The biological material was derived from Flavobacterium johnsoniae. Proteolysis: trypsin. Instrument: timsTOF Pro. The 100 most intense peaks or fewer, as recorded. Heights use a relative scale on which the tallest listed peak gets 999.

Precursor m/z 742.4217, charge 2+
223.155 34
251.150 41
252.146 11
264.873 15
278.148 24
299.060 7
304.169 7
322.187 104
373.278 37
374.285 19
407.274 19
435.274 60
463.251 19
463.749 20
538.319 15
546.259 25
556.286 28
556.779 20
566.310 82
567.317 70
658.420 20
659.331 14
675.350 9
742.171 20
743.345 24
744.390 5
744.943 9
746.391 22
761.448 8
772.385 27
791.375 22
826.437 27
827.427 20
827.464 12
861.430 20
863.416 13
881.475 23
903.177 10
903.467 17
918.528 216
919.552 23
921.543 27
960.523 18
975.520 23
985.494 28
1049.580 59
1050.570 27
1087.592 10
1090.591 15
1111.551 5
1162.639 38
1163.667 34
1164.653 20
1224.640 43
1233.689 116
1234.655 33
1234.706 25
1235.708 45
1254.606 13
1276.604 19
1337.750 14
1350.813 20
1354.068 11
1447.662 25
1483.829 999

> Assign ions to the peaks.
precursor (1483.83) | y8 (918.53) | y11 (1233.69) | b3 (322.19) | b5 (566.31) | b4 (435.27) | y9 (1049.58) | b11 (1224.64) | b2 (251.15) | y10 (1162.64) | y3 (373.28) | a2 (223.16) | b10^2+ (556.29) | b7 (826.44) | internal PYVAD (546.26) | b8^2+ isotope (463.75) | y6 (658.42) | y3 isotope (374.29) | b8^2+ (463.25) | a4 (407.27) | a5 (538.32) | b12 (1337.75) | b10 (1111.55)

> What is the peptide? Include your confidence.
HLALMPYVADLLK
P(correct): 99%
Runners-up: -

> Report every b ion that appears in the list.
b2, b3, b4, b5, b7, b8, b10, b11 and b12.

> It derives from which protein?
Small ribosomal subunit protein bS18 (rpsR, A5FE76), residues 86 to 98.

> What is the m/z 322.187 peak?
The signal at m/z 322.187 is annotated b3: the first 3 residues (HLA), charge 1+.